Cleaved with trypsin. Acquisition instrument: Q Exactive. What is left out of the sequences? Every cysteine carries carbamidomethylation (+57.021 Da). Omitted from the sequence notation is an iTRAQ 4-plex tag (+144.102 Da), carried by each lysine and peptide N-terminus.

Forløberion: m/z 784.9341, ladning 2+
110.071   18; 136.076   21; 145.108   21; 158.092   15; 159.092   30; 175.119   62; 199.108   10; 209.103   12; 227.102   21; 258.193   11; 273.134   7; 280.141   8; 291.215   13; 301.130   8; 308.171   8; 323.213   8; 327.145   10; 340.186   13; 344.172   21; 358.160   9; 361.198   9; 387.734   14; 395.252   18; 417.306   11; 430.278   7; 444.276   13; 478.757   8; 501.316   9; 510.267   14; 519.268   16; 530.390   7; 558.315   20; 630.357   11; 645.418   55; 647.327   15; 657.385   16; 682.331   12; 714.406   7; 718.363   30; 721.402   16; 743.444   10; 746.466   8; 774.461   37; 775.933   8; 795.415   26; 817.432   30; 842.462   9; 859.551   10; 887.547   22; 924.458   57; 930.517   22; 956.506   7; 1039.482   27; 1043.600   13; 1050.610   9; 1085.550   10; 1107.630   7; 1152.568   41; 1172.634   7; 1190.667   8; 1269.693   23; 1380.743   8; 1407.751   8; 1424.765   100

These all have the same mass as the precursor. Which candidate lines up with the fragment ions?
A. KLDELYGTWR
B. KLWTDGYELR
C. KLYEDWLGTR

Answer: A
How many b and y ions match? 16 for A, 5 for B and 5 for C.

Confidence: confident, 99%
Peak labels: 175.119 y1; 924.458 y7; 645.418 b3; 1152.568 y9; 774.461 b4; 159.092 imm. W; 1039.482 y8; 795.415 y6; 887.547 b5; 145.108 intact tag; 136.076 imm. Y; 344.172 y2-NH3; 519.268 y4; 158.092 y1-NH3; 444.276 b5++; 682.331 y5; 417.306 b1; 859.551 a5; 358.160 internal LDE; 361.198 y2; 1050.610 b6; 1190.667 b8-H2O; 775.933 prec-H2O++; 746.466 a4; 530.390 b2; 1107.630 b7